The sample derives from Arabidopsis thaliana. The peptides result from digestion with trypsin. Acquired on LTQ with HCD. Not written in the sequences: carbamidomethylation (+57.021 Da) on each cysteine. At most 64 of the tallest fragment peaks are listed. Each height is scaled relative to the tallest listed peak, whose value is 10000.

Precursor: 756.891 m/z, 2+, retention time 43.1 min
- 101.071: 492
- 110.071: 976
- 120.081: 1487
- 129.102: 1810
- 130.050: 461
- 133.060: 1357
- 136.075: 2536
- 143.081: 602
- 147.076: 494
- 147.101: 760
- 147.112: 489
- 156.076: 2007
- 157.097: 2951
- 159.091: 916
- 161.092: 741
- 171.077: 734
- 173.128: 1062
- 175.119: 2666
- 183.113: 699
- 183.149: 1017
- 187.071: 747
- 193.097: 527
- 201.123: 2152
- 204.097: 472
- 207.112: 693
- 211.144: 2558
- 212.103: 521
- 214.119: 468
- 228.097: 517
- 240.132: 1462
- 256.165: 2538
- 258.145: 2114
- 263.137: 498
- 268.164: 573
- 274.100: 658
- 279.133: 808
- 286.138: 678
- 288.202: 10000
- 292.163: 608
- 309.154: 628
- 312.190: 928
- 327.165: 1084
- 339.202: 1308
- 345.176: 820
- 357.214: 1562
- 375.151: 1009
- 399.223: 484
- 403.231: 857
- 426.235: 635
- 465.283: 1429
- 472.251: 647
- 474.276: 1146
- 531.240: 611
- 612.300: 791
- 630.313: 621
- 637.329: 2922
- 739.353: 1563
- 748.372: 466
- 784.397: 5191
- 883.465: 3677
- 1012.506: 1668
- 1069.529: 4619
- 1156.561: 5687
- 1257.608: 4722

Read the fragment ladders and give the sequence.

The precursor sits at m/z 756.891 with charge 2+, so the neutral mass is 1511.767 Da.

The y series goes from the C-terminus, and its starting value is water plus a proton (19.018):
y1 175.119: +156.101 = R
y2 288.202: +113.083 = L/I
y3 403.231: +115.029 = D
y5 637.329: +234.098 = perhaps A + Y, or F + S, or H + P (order unknown)
y6 784.397: +147.068 = F
y7 883.465: +99.068 = V
y8 1012.506: +129.041 = E
y9 1069.529: +57.023 = G
y10 1156.561: +87.032 = S
y11 1257.608: +101.047 = T
What is left from the last y ion to MH+: 255.17 = perhaps R + V (order unknown)

Here is the b series, read from the N-terminus and starting from a proton (1.007):
b ion 157.097: +156.090 = perhaps R, or G + V (order unknown)
b ion 256.165: +99.068 = V
b ion 357.214: +101.049 = T
b ion 630.313: +273.099 = perhaps C(+57.02) + L/I, or S + W (order unknown)

The steps fix (156.090 Da)VTSGEVF(234.098 Da)DLR, where a mass stands for residues that they leave open. L = Leu or Ile.

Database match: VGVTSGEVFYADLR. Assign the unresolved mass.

- VG: calculated 156.090, observed 156.090
- YA: calculated 234.100, observed 234.098
Peptide mass: 1511.762 Da (calculated).

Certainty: firm
Fragment matches: 288.20 -> y2+; 1156.56 -> y10+; 784.40 -> y6+; 1257.61 -> y11+; 1069.53 -> y9+; 883.47 -> y7+; 157.10 -> b2+; 637.33 -> y5+; 175.12 -> y1+; 256.17 -> b3+; 136.08 -> imm. Y; 201.12 -> internal-VT; 258.15 -> internal-GVT; 129.10 -> a2+; 1012.51 -> y8+; 357.21 -> b4+; 120.08 -> imm. F; 240.13 -> internal-GVT-H2O; 339.20 -> b4-H2O+; 173.13 -> internal-VT-CO; 375.15 -> internal-TSGE; 403.23 -> y3+; 345.18 -> internal-GVTS; 612.30 -> b7-H2O+; 187.07 -> internal-GE; 183.11 -> internal-VT-H2O; 286.14 -> internal-GEV; 274.10 -> internal-SGE; 426.24 -> b5-H2O+; 630.31 -> b7+; 748.37 -> p-NH3++